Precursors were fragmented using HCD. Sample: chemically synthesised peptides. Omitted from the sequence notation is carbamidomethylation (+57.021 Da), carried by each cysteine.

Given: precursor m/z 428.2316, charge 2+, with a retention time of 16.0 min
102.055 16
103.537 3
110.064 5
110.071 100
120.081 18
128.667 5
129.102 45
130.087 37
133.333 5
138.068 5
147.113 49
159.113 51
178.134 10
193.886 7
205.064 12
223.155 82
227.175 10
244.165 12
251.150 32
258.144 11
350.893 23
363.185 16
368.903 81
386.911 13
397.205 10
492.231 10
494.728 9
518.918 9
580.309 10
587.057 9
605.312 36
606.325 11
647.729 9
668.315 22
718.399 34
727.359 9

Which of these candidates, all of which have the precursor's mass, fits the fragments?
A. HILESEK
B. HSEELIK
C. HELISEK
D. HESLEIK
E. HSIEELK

A
In terms of matched b and y ions, the counts are 7 for A, 2 for B, 4 for C, 2 for D and 2 for E.

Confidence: almost certain, 99%
Fragment ions: E immonium (102.06); H immonium (110.07); y1-18 (129.10); y1-17 (130.09); y1 (147.11); a2 (223.16); int. IL (227.18); b2 (251.15); y2-18 (258.14); y3 (363.19); y4 (492.23); b5 (580.31); y5 (605.31); y6 (718.40)